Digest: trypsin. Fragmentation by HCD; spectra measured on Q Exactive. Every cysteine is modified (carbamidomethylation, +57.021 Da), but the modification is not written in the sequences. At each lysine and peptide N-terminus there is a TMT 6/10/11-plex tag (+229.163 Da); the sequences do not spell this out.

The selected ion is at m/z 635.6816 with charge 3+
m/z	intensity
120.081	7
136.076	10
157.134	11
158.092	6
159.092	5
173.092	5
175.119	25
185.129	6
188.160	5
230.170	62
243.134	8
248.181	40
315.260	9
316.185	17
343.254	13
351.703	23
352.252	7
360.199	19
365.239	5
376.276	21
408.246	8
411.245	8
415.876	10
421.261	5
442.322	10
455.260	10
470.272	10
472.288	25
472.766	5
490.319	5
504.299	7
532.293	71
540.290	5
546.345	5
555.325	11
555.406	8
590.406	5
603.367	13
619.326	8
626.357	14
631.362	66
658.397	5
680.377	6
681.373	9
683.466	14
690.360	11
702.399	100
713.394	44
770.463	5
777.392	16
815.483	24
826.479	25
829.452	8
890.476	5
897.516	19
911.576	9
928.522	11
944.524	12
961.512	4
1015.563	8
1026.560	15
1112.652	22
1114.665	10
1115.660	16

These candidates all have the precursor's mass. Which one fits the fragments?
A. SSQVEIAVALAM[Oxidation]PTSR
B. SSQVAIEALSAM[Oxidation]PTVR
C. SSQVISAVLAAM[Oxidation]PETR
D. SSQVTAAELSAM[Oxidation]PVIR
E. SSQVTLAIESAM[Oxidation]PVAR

Option B. The number of matched b and y ions is 5 for A, 13 for B, 4 for C, 6 for D and 3 for E.

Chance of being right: 0.99
Annotated peaks: 158.09 = y1-NH3, 175.12 = y1, 230.17 = tag ion, 455.26 = y4-NH3, 472.29 = y4, 504.30 = a3, 532.29 = b3, 555.33 = y5-CH4SO, 603.37 = a4, 619.33 = y5, 631.36 = b4, 690.36 = y6, 702.40 = b5, 713.39 = y7-CH4SO, 777.39 = y7, 815.48 = b6, 826.48 = y8-CH4SO, 890.48 = y8, 897.52 = y9-CH4SO, 944.52 = b7, 961.51 = y9, 1015.56 = b8, 1026.56 = y10-CH4SO